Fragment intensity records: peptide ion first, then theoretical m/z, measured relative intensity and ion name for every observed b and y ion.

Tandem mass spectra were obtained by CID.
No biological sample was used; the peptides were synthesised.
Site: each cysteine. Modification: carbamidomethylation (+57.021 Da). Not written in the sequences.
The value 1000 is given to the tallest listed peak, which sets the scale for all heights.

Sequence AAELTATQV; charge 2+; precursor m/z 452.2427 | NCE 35
143.081 / 34 [b2]
246.145 / 96 [y2]
272.124 / 62 [b3]
347.193 / 399 [y3]
385.208 / 337 [b4]
418.230 / 443 [y4]
486.256 / 383 [b5]
519.277 / 272 [y5]
557.293 / 326 [b6]
632.361 / 48 [y6]
658.341 / 142 [b7]
761.404 / 28 [y7]
786.399 / 1000 [b8]
832.441 / 3 [y8]

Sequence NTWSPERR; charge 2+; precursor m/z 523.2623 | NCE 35
175.119 / 261 [y1]
216.098 / 97 [b2]
279.161 / 42 [y4 2+]
322.677 / 63 [y5 2+]
331.220 / 1000 [y2]
402.177 / 143 [b3]
415.717 / 256 [y6 2+]
436.206 / 7 [b7 2+]
460.263 / 15 [y3]
466.241 / 141 [y7 2+]
489.209 / 233 [b4]
557.315 / 151 [y4]
586.262 / 22 [b5]
644.347 / 148 [y5]
715.305 / 258 [b6]
830.427 / 63 [y6]
871.406 / 228 [b7]

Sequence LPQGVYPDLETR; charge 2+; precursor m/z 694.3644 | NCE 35
211.144 / 13 [b2]
276.167 / 144 [y2]
339.203 / 27 [b3]
365.690 / 33 [y6 2+]
396.224 / 53 [b4]
405.209 / 28 [y3]
447.222 / 17 [y7 2+]
495.293 / 248 [b5]
518.293 / 245 [y4]
589.296 / 112 [y10 2+]
633.320 / 33 [y5]
637.822 / 929 [y11 2+]
658.356 / 255 [b6]
730.373 / 725 [y6]
755.409 / 10 [b7]
870.436 / 159 [b8]
893.436 / 1000 [y7]
983.520 / 13 [b9]
992.505 / 127 [y8]
1049.526 / 466 [y9]
1112.562 / 152 [b10]
1177.585 / 159 [y10]
1213.610 / 5 [b11]
1274.638 / 5 [y11]

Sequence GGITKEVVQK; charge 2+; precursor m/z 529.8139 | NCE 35
228.134 / 151 [b3]
229.142 / 23 [b5 2+]
275.171 / 163 [y2]
329.182 / 361 [b4]
343.198 / 20 [b7 2+]
365.727 / 67 [y6 2+]
374.240 / 266 [y3]
392.732 / 27 [b8 2+]
416.250 / 1000 [y7 2+]
457.277 / 124 [b5]
473.308 / 780 [y4]
501.303 / 146 [y9 2+]
586.320 / 281 [b6]
602.351 / 929 [y5]
685.388 / 552 [b7]
730.446 / 745 [y6]
784.456 / 846 [b8]
831.493 / 826 [y7]
912.515 / 524 [b9]
944.578 / 10 [y8]
1001.599 / 1 [y9]